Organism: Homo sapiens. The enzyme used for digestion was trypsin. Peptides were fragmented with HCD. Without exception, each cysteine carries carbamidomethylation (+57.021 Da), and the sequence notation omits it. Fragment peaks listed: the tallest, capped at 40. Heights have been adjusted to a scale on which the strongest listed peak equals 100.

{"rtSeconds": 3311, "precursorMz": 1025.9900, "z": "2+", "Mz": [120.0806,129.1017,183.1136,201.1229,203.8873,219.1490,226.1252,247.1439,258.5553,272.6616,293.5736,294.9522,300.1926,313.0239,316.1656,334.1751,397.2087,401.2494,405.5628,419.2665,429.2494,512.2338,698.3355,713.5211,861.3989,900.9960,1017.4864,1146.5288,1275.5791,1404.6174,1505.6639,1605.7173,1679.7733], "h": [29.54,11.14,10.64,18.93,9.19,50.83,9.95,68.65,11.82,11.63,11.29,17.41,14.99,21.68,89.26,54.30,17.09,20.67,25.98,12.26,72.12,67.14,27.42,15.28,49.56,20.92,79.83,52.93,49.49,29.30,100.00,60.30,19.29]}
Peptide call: FVSIVTEEEGVYSVDYSK [fairly confident, 90%]
PTMs: none | Monoisotopic mass: 2049.9783 Da | Intensity explained: 77% | Cleavages seen: 11 of 17 | Protein match: ATP-sensitive inward rectifier potassium channel 8 (KCNJ8, Q15842) | Protein positions: 324-341 | Order not fixed by the main ion series: F1-V2, I4-V5, G10-V11, S13-V14, Y16-K18
Interpreted peaks: Imm-F (120.0806), y1-H2O (129.1017), int(SI-H2O) (183.1136), int(SI) (201.1229), a2 (219.1490), b2 (247.1439), int(VSI) (300.1926), b3-H2O (316.1656), b3 (334.1751), y3 (397.2087), b4-H2O (429.2494), y4 (512.2338), y6 (698.3355), y7 (861.3989), y9 (1017.4864), y10 (1146.5288), y11 (1275.5791), y12 (1404.6174), y13 (1505.6639)